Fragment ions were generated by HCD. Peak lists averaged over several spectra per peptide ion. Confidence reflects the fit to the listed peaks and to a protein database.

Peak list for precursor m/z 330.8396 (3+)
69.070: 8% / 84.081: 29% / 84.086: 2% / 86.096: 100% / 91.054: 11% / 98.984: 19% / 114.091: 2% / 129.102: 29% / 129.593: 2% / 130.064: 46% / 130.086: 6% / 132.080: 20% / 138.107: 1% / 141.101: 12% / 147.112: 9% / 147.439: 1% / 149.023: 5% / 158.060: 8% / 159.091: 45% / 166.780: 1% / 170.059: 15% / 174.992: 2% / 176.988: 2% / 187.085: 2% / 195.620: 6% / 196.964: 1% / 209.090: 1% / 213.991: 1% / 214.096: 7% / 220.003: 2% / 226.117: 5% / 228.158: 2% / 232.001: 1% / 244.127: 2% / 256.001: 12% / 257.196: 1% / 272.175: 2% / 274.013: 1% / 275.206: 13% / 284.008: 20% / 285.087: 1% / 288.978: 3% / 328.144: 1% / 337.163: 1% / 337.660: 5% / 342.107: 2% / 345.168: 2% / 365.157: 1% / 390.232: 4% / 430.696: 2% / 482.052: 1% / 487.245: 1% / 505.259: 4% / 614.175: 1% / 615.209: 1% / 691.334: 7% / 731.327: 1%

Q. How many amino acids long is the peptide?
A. The peptide has 7 residues.

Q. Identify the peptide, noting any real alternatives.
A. IWWDDKK
Estimated confidence: confident
Runners-up: n/a

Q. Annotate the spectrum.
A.
86.096 imm. L/I
159.091 imm. W
84.081 imm. K-NH3
129.102 y1-H2O
275.206 y2
147.112 y1
691.334 y5
195.620 y3^2
130.086 y1-NH3
337.660 y5-NH3^2
505.259 y4
390.232 y3
430.696 y6-NH3^2
272.175 a2
129.593 y2-NH3^2
244.127 y4-H2O^2
337.163 y5-H2O^2
257.196 y2-H2O
138.107 y2^2
487.245 y4-H2O

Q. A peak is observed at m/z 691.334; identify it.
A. m/z 691.334 is identified as y5, representing the last 5 residues (WDDKK), charge 1+.